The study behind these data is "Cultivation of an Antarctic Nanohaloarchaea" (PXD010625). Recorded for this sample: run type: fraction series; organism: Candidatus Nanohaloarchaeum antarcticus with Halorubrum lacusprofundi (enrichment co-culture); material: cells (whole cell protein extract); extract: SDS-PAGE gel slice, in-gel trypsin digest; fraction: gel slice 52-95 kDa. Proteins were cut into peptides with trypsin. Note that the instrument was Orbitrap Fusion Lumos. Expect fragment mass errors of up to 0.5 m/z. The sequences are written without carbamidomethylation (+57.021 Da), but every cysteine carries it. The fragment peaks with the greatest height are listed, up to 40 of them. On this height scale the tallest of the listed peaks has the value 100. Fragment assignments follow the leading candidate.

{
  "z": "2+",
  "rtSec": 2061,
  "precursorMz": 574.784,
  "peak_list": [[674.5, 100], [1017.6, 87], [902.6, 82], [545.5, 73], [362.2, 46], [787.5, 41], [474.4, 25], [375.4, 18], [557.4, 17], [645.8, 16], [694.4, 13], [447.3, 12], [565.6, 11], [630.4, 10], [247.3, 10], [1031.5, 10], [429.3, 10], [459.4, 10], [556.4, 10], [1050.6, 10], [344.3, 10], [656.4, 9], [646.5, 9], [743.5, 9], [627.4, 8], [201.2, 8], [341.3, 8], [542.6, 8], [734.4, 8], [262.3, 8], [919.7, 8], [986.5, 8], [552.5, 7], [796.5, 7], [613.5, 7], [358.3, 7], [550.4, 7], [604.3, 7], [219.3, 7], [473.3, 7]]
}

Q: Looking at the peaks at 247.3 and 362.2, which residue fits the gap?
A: The gap amounts to 114.9; the matching residue is aspartate (D) at residue mass 115.0.

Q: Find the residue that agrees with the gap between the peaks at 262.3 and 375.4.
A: The gap equals 113.1 and corresponds to leucine or isoleucine (L/I), which has a residue mass of 113.1.

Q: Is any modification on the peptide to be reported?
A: No modifications to list.

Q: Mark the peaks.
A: 262.3 y2; 375.4 y3; 474.4 y4; 545.5 y5; 674.5 y6; 787.5 y7; 902.6 y8; 1017.6 y9; 247.3 b2; 362.2 b3; 604.3 b5; 358.3 y3-17; 656.4 y6-18; 344.3 b3-18; 219.3 a2; 447.3 a4

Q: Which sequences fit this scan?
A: MDDLEAVLSR (prob. 99%)

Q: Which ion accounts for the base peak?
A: For m/z 674.5, the assignment is y6: the last 6 residues (EAVLSR), charge 1+.

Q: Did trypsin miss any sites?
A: Zero missed sites.

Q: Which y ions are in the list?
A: y2, y3, y4, y5, y6, y7, y8 and y9.